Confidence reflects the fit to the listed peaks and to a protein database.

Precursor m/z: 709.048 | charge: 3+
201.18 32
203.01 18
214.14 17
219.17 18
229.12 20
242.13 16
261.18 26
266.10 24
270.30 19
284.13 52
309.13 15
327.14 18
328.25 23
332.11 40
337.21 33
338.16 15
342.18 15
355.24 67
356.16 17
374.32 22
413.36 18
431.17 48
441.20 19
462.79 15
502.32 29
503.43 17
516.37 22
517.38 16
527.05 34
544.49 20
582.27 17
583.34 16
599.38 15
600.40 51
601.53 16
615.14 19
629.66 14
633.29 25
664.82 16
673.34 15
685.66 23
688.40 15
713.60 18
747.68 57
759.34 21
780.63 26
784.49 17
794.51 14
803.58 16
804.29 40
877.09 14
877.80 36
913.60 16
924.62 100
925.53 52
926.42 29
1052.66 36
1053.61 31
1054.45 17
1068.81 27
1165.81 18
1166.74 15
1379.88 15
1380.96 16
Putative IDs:
  EATAFLLDVLKPNLPEHAF, 99%
PTMs: none
Formula: C100H153N23O28
Share of listed intensity explained: 39%
Bonds covered: 8 of 18
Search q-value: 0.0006
Cleavage: one end was not made by the enzyme
Residues the ladder does not order: E1-A2, T3-L7, D8-V9, P12-N13, P15-E16, H17-F19
Matched peaks: 201.18: b2, 219.17: y2-H2O, 284.13: b3-H2O, 355.24: b4-H2O, 356.16: b4-H2O iso1, 374.32: y3, 462.79: y8^2+, 502.32: b5-H2O, 527.05: y9^2+, 600.40: y5, 633.29: y11^2+ or b6, 713.60: y6, 794.51: y14-H2O^2+, 924.62: y8, 925.53: y8 iso1, 1052.66: y9, 1165.81: y10, 1166.74: y10 iso1, 1379.88: y12

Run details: Biological source: Arabidopsis thaliana. Sample details: genotype: DCS4 overexpression (Flag tag); treatment: immunoprecipitation bait DCS4 (Flag tag). Cleaved with trypsin. Instrument = Orbitrap Fusion; fragmentation = HCD. Fragment masses are of low resolution, good to about 0.5 m/z.